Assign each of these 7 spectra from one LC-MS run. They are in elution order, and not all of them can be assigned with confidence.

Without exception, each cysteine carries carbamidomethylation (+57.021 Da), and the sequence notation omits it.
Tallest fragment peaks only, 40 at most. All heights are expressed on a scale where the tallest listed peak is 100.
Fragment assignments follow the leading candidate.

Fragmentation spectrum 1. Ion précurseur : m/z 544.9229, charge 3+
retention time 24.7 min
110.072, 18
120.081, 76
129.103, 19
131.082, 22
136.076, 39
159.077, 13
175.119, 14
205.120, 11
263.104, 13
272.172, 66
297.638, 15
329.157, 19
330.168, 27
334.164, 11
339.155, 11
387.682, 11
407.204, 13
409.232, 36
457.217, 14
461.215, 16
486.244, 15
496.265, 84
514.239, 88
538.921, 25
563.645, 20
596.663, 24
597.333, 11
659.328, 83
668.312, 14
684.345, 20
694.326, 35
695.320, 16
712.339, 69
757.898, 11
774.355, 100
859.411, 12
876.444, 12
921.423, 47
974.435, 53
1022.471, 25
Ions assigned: {"y1 +R": 175.119, "y2 +P": 272.172, "y3 +H": 409.232, "y3^2+": 205.120, "y4 +S": 496.265, "y5 +Y": 659.328, "y5^2+": 330.168, "y6 +D": 774.355, "y6^2+": 387.682, "y7 +F": 921.423, "y7^2+": 461.215, "y8 +T": 1022.471, "b3 +GRD": 329.157, "b4 +Q": 457.217, "b5 +G": 514.239, "b7 +PT": 712.339, "b8 +F": 859.411, "b9 +D": 974.435, "b6-NH3^2+": 297.638, "b7-H2O": 694.326, "a5": 486.244, "a7": 684.345, "precursor-H2O^3+": 538.921, "internal FD": 263.104, "immonium H": 110.072, "immonium F": 120.081, "immonium Y": 136.076}
Sequence: GRDQGPTFDYSHPR (confidence 99%)
Formula: C70H101N23O23 | Calculated monoisotopic mass: 1631.7441 Da | Precursor mass error: +1.7 ppm

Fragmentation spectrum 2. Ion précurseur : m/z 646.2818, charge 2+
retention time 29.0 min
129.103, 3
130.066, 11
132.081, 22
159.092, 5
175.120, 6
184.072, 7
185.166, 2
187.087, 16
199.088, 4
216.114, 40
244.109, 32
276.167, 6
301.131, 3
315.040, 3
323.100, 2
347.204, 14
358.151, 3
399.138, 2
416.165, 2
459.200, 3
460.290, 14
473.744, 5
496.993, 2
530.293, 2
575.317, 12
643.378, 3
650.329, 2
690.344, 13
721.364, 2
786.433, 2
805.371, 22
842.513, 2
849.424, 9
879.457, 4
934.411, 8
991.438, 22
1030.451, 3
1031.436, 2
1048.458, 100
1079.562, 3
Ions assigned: {"y1 +R": 175.120, "y2 +T": 276.167, "y3 +A": 347.204, "y4 +I": 460.290, "y5 +D": 575.317, "y6 +D": 690.344, "y7 +D": 805.371, "y8 +E": 934.411, "y9 +G": 991.438, "y10 +G": 1048.458, "b2 +GW": 244.109, "b3 +G": 301.131, "b4 +G": 358.151, "y8-NH3^2+": 459.200, "y10-H2O": 1030.451, "y10-NH3": 1031.436, "a2": 216.114, "immonium W": 159.092}
Sequence: GWGGEDDDIATR (confidence 99%)
Formula: C53H78N16O22 | Calculated monoisotopic mass: 1290.5477 Da | Precursor mass error: +1.1 ppm

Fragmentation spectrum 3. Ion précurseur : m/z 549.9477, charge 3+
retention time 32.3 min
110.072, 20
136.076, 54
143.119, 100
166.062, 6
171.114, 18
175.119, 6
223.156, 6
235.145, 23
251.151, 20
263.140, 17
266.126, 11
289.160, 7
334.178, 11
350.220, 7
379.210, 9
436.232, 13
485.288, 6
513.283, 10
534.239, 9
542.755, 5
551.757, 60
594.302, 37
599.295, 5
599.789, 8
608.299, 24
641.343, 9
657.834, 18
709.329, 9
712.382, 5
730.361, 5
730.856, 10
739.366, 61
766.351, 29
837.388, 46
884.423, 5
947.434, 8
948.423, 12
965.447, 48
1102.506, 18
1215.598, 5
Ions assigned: {"y1 +R": 175.119, "y2 +N": 289.160, "y3 +F": 436.232, "y5 +GT": 594.302, "y6 +N[+0.9840]": 709.329, "y7 +G": 766.351, "y8 +A": 837.388, "y9 +Q": 965.447, "y10 +H": 1102.506, "y10^2+": 551.757, "y11 +I": 1215.598, "y11^2+": 608.299, "y12^2+ +V": 657.834, "y13^2+ +Y": 739.366, "b2 +GI": 171.114, "b3 +Y": 334.178, "y9-H2O": 947.434, "y9-NH3": 948.423, "y10-H2O^2+": 542.755, "y11-H2O^2+": 599.295, "y11-NH3^2+": 599.789, "y13-H2O^2+": 730.361, "y13-NH3^2+": 730.856, "a2": 143.119, "internal IH-CO": 223.156, "internal YV-CO": 235.145, "internal IH": 251.151, "internal YV": 263.140, "internal HQ": 266.126, "internal VIH": 350.220, "internal IHQ": 379.210, "internal YVIH": 513.283, "immonium H": 110.072, "immonium Y": 136.076}
Sequence: GIYVIHQAGN[+0.9840]GTFNR (confidence 99%)
Formula: C73H110N22O22 | Calculated monoisotopic mass: 1646.8165 Da | Precursor mass error: +2.9 ppm

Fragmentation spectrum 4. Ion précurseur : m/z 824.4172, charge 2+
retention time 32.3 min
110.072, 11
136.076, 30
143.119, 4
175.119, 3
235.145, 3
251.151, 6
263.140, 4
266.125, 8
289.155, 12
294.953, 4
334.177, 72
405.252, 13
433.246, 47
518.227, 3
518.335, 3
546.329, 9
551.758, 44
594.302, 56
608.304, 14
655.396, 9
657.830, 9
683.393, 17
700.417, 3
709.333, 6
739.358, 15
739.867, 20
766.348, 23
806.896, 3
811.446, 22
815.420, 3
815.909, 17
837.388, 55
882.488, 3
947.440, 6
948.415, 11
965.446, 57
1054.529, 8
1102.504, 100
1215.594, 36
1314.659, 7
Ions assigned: {"y1 +R": 175.119, "y5": 594.302, "y6 +N[+0.9840]": 709.333, "y7 +G": 766.348, "y8 +A": 837.388, "y9 +Q": 965.446, "y10 +H": 1102.504, "y10^2+": 551.758, "y11 +I": 1215.594, "y11^2+": 608.304, "y12 +V": 1314.659, "y12^2+": 657.830, "y13^2+ +Y": 739.358, "b3 +GIY": 334.177, "b4 +V": 433.246, "b5 +I": 546.329, "b6 +H": 683.393, "b7 +Q": 811.446, "b8 +A": 882.488, "b10 +GN[+0.9840]": 1054.529, "y9-H2O": 947.440, "y9-NH3": 948.415, "a2": 143.119, "a4": 405.252, "a5": 518.335, "a6": 655.396, "precursor-H2O^2+": 815.420, "precursor-NH3^2+": 815.909, "internal YV-CO": 235.145, "internal IH": 251.151, "internal YV": 263.140, "internal HQ": 266.125, "immonium H": 110.072, "immonium Y": 136.076}
Sequence: GIYVIHQAGN[+0.9840]GTFNR (confidence 99%)
Formula: C73H110N22O22 | Calculated monoisotopic mass: 1646.8165 Da | Precursor mass error: +2.0 ppm

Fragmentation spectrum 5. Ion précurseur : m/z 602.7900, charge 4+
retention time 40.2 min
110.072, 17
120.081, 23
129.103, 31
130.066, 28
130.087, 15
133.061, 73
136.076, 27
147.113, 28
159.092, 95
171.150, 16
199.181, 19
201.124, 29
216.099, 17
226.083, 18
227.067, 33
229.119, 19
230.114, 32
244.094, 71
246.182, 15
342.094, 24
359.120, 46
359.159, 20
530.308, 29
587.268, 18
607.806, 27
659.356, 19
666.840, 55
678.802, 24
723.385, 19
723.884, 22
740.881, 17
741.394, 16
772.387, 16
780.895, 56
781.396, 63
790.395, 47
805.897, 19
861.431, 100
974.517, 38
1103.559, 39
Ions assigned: {"y1 +K": 147.113, "y2 +V": 246.182, "y4 +HF": 530.308, "y5 +E": 659.356, "y6 +M": 790.395, "y7 +A": 861.431, "y8 +I": 974.517, "y9 +E": 1103.559, "y11^2+ +TQ": 666.840, "y12^2+ +L": 723.385, "y13^2+ +D": 780.895, "y1-H2O": 129.103, "y1-NH3": 130.087, "y6-H2O": 772.387, "y10-NH3^2+": 607.806, "internal DL-CO": 201.124, "internal DQ-CO": 216.099, "internal DL": 229.119, "internal TQ": 230.114, "internal DQ": 244.094, "internal DQD": 359.120, "internal TQE": 359.159, "immonium H": 110.072, "immonium F": 120.081, "immonium Y": 136.076, "y12^2+ iso1": 723.884, "y13^2+ iso1": 781.396}
Sequence: [+43.0058]-Q[+0.9840]IYRDQDLTQEIAMEHFVK (confidence 40%); else [+43.0058]-QIYRDQDLTQEIAMEHFVK via the M+1 peak (confidence 35%); else [+43.0058]-QIYRDQ[+0.9840]DLTQEIAMEHFVK (confidence 15%)

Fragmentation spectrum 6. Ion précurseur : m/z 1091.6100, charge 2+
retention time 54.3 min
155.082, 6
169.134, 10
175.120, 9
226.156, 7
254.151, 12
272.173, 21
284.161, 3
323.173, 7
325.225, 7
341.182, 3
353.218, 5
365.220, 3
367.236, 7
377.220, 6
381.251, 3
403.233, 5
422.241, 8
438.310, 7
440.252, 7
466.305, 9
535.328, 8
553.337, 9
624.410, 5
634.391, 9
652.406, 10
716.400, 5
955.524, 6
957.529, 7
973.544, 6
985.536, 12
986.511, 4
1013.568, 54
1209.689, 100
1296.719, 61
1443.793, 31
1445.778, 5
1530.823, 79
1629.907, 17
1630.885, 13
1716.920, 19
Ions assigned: {"y1 +R": 175.120, "y3 +VE": 403.233, "y6 +AEI": 716.400, "y9 +PSL": 1013.568, "y11 +PV": 1209.689, "y12 +S": 1296.719, "y13 +F": 1443.793, "y14 +S": 1530.823, "y15 +V": 1629.907, "y16 +S": 1716.920, "y19^2+ +GPV": 985.536, "b4": 367.236, "b5 +V": 466.305, "b6 +S": 553.337, "b7 +V": 652.406, "b10 +SFS": 973.544, "b6-H2O": 535.328, "b7-H2O": 634.391, "b10-H2O": 955.524, "a5": 438.310, "a7": 624.410, "internal GP": 155.082, "internal VGP": 254.151, "internal PVS": 284.161, "internal GPVS": 341.182, "internal VGPV": 353.218}
Sequence: LVGPVSVSFSPVPSLAEIVER (confidence 99%)
Formula: C100H164N24O30 | Calculated monoisotopic mass: 2181.2045 Da | Precursor mass error: +0.4 ppm

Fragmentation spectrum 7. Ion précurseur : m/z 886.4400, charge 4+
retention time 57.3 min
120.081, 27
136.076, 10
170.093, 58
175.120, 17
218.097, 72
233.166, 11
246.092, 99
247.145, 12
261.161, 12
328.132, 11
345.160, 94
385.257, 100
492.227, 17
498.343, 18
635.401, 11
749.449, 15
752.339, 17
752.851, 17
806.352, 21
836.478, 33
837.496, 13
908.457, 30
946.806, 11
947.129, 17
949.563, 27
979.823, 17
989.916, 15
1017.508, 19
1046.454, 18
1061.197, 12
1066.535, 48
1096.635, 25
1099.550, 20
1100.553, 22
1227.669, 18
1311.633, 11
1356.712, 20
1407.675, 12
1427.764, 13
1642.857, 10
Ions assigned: {"y1 +R": 175.120, "y3 +PL": 385.257, "y4 +I": 498.343, "y5 +H": 635.401, "y6 +N": 749.449, "y7 +S": 836.478, "y8 +L": 949.563, "y9 +F": 1096.635, "y10 +M": 1227.669, "y11 +E": 1356.712, "y12 +A": 1427.764, "y14 +NT": 1642.857, "y24^3+": 908.457, "y25^3+ +D": 946.806, "y26^3+ +V": 979.823, "y27^3+ +I": 1017.508, "y28^3+ +F": 1066.535, "y29^3+ +V": 1099.550, "b2 +NM": 246.092, "b3 +V": 345.160, "b4 +F": 492.227, "b3-NH3": 328.132, "a2": 218.097, "internal FI-CO": 233.166, "internal VF": 247.145, "internal FI": 261.161, "immonium F": 120.081}
Sequence: NMVFIVDPAHETTAELMNTAEMFLSNHIPLR via the M+1 peak (confidence 90%)
Formula: C156H245N41O47S3 | Calculated monoisotopic mass: 3540.7204 Da

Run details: Species of origin: Homo sapiens. The peptide ions were fragmented by HCD.